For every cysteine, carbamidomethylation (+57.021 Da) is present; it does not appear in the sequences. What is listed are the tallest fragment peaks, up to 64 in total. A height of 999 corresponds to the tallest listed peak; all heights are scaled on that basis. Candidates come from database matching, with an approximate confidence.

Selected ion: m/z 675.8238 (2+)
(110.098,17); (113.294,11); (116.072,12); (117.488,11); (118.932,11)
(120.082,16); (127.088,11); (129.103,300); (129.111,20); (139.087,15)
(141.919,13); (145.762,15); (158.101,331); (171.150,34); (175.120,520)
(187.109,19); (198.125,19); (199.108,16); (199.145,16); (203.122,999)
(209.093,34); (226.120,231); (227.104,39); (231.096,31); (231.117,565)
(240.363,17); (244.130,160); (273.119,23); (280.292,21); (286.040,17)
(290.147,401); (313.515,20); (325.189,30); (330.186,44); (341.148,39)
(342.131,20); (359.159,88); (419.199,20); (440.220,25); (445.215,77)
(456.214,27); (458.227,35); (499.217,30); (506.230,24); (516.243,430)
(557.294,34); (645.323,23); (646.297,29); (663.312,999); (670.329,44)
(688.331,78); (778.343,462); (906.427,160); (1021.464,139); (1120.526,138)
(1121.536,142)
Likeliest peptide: MVVDKDFPEDR [confident]
Modified residues: none; Elemental formula: C58H91N15O20S; Theoretical neutral mass: 1349.6286 Da; Precursor error: +3.3 ppm; Explained intensity: 81%
Assignments:
mz,ion
203.122,a2
663.312,y5
231.117,b2
175.120,y1
778.343,y6
516.243,y4
290.147,y2
244.130,int. DK
906.427,y7
1121.536,y9 isotope
1021.464,y8
1120.526,y9
359.159,int. DKD
688.331,b6
445.215,b4
670.329,b6-18
330.186,b3
227.104,int. PE
458.227,int. VDKD
171.150,int. VV-28
209.093,int. PE-18
499.217,y4-17
506.230,int. DKDF
273.119,y2-17
342.131,int. PED
199.145,int. VV
199.108,int. PE-28
120.082,F immonium

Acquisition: Taxonomy: Homo sapiens. These are HCD spectra.